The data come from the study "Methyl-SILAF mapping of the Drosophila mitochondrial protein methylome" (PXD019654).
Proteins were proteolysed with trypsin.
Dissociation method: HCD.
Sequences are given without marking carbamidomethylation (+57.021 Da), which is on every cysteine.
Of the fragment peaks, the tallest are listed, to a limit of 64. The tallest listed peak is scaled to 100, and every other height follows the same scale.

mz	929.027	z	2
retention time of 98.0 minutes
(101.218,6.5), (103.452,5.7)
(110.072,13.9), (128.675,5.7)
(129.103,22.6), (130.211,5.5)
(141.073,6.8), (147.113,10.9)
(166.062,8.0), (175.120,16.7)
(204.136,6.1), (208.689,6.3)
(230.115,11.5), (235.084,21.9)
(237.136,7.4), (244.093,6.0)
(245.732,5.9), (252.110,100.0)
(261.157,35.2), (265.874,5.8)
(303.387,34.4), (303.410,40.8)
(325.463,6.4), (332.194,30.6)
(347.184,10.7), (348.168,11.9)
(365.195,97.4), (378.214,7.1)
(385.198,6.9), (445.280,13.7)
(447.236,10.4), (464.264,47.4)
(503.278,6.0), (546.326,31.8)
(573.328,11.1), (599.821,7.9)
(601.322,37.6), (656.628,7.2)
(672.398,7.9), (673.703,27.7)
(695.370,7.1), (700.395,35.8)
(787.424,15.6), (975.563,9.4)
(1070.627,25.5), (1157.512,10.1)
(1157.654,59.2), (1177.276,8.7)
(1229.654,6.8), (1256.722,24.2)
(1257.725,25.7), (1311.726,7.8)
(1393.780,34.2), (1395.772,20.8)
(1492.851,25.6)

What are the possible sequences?
NHIVHVSPSNLITIAGGK 99%

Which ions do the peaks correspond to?
imm(H) 110.072
y1-18 129.103
y1 147.113
y2 204.136
b2-17 235.084
VH internal 237.136
b2 252.110
y3 261.157
y4 332.194
b3-18 347.184
b3-17 348.168
b3 365.195
y5 445.280
b4-17 447.236
b4 464.264
y6 546.326
a5 573.328
b11^2+ 599.821
b5 601.322
a6 672.398
b6 700.395
b7 787.424
y11 1070.627
y12 1157.654
y13 1256.722
y13 M+1 1257.725
b12 1311.726
y14 1393.780
y15 1492.851

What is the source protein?
Glycerol-3-phosphate dehydrogenase (Gpo1, Q7K569), residues 412 to 429.